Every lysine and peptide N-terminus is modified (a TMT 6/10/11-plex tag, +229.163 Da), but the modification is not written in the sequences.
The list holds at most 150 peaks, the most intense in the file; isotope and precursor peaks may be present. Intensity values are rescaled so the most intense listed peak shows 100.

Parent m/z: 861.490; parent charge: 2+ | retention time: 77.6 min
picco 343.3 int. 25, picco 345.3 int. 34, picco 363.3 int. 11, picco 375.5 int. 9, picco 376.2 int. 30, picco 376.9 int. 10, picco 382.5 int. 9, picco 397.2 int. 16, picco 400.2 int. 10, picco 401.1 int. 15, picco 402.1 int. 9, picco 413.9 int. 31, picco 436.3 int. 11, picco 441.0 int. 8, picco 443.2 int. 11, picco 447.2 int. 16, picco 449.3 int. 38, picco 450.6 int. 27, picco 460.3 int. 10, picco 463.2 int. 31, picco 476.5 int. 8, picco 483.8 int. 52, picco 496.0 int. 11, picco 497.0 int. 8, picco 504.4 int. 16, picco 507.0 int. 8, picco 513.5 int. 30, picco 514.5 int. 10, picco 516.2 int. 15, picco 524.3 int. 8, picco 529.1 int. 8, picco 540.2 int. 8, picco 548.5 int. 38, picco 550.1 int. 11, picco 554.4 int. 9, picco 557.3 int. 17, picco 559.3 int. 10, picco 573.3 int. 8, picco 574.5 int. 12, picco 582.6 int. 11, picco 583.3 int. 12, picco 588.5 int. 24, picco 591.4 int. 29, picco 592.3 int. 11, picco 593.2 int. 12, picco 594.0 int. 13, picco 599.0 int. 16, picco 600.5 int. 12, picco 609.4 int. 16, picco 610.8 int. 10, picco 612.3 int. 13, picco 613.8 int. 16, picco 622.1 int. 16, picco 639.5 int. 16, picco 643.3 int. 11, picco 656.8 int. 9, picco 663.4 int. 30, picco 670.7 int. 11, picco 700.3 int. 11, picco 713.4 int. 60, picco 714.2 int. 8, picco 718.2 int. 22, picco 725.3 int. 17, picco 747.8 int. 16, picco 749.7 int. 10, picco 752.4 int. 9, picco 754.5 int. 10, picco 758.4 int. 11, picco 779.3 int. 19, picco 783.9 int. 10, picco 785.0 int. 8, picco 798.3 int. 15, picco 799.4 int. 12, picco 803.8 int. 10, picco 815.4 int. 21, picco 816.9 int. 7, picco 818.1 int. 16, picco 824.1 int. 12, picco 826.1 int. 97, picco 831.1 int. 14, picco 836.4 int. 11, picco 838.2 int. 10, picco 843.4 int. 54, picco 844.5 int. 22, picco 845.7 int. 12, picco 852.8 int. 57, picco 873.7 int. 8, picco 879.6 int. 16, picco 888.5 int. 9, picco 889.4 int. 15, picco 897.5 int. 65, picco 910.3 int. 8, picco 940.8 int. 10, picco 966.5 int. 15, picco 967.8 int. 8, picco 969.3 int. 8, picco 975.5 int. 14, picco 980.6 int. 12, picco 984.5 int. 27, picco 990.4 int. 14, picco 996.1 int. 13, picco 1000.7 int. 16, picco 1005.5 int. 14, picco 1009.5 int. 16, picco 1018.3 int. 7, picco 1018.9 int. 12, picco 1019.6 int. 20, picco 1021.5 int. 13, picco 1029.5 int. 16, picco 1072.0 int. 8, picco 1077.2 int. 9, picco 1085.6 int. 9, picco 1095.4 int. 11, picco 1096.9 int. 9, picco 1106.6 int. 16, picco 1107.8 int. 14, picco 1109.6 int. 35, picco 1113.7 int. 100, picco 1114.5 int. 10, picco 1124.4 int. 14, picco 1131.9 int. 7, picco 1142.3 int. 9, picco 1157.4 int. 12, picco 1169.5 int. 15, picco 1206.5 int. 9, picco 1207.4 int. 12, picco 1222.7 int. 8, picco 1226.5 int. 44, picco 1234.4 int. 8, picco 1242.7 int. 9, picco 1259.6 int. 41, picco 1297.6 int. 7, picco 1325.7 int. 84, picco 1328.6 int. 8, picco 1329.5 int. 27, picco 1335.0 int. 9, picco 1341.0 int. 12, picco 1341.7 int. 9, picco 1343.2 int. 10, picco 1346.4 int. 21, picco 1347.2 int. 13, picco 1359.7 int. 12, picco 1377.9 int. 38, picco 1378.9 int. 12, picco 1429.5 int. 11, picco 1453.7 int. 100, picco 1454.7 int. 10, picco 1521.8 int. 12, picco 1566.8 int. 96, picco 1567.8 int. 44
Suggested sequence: DPASLLASELVQLH
Est. probability: 0.99
Modified residues: only the fixed ones | Molecular formula: C74[13C]4H129N18[15N]O24 | Calculated mass: 1720.9562 Da | Share of listed intensity explained: 32% | Bond coverage: 11 of 13 | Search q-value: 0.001 | Precursor neutral mass: 1720.965 Da | Termini: one end was not made by the enzyme | Residues the ladder does not order: P2-A3, L6-A7
Interpreted peaks: 345.3 b1, 397.2 y3, 513.5 b3, 514.5 b3 isotope, 600.5 b4, 609.4 y5, 713.4 b5, 714.2 b5 isotope, 852.8 parent-H2O 2+, 897.5 b7, 966.5 b8-H2O, 984.5 b8, 1009.5 y9, 1113.7 b9, 1114.5 b9 isotope, 1226.5 b10, 1325.7 b11, 1377.9 y13, 1378.9 y13 isotope, 1453.7 b12, 1454.7 b12 isotope, 1566.8 b13, 1567.8 b13 isotope

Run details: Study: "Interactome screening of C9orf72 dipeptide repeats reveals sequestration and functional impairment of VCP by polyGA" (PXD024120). The sample under study is from Homo sapiens. Sample details: strain: HEK293T; material: cells; extract: streptavidin pull-down of biotinylated proteins; mixed conditions: BioID2 alone, BioID2-polyGP, -polyGA, -polyPA, -polyGR, -polyPR, pools. Proteins were cut into peptides with trypsin. Note that the data were acquired on Orbitrap Fusion Lumos with CID fragmentation. Fragment m/z values are accurate only to about 0.5.